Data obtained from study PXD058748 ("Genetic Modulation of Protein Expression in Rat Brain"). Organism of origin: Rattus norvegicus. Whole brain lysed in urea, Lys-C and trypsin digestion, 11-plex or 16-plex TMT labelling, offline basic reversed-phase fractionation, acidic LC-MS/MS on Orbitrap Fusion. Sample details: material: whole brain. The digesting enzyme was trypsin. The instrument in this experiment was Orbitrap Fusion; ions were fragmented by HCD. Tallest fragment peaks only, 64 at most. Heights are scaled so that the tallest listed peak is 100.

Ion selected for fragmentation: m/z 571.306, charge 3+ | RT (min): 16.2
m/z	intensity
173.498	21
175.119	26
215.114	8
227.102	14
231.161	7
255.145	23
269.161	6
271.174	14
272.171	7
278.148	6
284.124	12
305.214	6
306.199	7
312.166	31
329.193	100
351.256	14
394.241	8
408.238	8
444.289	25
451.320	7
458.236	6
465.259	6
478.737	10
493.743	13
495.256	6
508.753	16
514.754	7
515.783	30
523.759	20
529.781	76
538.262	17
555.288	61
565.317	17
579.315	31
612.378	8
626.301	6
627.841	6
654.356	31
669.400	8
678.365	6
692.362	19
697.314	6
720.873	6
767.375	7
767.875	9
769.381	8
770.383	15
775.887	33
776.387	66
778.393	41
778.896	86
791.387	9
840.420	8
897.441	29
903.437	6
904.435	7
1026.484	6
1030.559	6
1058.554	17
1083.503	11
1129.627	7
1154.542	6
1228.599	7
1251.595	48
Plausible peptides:
1. [+304.2071]-RPAGEGGEVPEGPR (0.99)
PTMs: a TMTpro tag on the N-terminus
Molecular formula: C66[13C]7H119N21[15N]2O24
Theoretical neutral mass: 1710.8974 Da
Matched intensity: 56%
From protein: Anoctamin (Ano8, A0A8I6GCQ3)
Explained peaks:
- y3, 329.193
- b8^2+, 529.781
- y5, 555.288
- y13, 1251.595
- y3-NH3, 312.166
- b9^2+, 579.315
- y6, 654.356
- y9, 897.441
- y1, 175.119
- y2-NH3, 255.145
- b11^2+, 692.362
- y5-NH3, 538.262
- b8, 1058.554
- int. PE, 227.102
- b2-NH3^2+, 271.174
- int. PEG, 284.124
- y11, 1083.503
- y8, 840.420
- b5^2+, 408.238
- b4-NH3, 669.400
- b3-NH3, 612.378
- b1^2+, 231.161
- y2, 272.171
- b3-H2O^2+, 306.199
- y13^2+, 626.301
- b7^2+, 465.259
- y10, 1026.484
- b12^2+, 720.873
- intact tag, 305.214
- y12, 1154.542
- b10^2+, 627.841
- y5^2+, 278.148
- y4, 458.236
- a8, 1030.559